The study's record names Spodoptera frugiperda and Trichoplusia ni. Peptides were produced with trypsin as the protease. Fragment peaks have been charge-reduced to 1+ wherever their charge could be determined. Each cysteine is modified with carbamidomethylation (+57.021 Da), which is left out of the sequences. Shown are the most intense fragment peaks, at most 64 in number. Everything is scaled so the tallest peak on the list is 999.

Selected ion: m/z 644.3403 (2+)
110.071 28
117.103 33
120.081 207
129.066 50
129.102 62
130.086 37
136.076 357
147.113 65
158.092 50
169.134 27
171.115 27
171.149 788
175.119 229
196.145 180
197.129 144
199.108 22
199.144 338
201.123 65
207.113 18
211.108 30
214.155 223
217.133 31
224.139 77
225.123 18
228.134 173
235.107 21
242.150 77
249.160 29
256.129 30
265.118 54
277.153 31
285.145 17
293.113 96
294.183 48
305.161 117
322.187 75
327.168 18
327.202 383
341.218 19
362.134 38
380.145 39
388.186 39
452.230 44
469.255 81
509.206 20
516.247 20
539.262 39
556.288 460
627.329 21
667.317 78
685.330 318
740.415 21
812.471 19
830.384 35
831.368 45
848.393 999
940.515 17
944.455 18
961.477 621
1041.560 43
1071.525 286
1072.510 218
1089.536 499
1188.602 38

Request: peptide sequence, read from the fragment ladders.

Neutral precursor mass: 1286.666 Da, from m/z 644.3403 at charge 2+.

For the y series, read from the C-terminus and start from water plus a proton (19.018):
y1 175.119: +156.101 = R
y2 322.187: +147.068 = F
y3 469.255: +147.068 = F
y4 556.288: +87.033 = S
y5 685.330: +129.042 = E
y6 848.393: +163.063 = Y
y7 961.477: +113.084 = L/I
y8 1089.536: +128.059 = Q
y9 1188.602: +99.066 = V
Remainder from the last y ion to MH+: 99.07 = V

b ladder, read from the N-terminal end, beginning with a proton (1.007):
b2 199.144: +198.137 = a gap consistent with V + V
b3 327.202: +128.058 = Q

The peptide that matches is VVQIYESFFR, with a calculated mass of 1286.666 Da. Note that the steps do not separate L from I.

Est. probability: 0.99
Ion assignments:
Imm-F	120.081
Imm-Y	136.076
y1-NH3+	158.092
a2+	171.149
y1+	175.119
b2+	199.144
int. SF-CO	207.113
int. QI-CO	214.155
int. VQ	228.134
int. SF	235.107
int. QI	242.150
int. IY-CO	249.160
int. YE-CO	265.118
int. IY	277.153
int. YE	293.113
y2-NH3+	305.161
y2+	322.187
b3+	327.202
int. VQI	341.218
int. YES-H2O	362.134
int. YES	380.145
y3-NH3+	452.230
y3+	469.255
y4-NH3+	539.262
y4+	556.288
y5-H2O+	667.317
y5+	685.330
y6-H2O+	830.384
y6-NH3+	831.368
y6+	848.393
y7-NH3+	944.455
y7+	961.477
y8-H2O+	1071.525
y8-NH3+	1072.510
y8+	1089.536
y9+	1188.602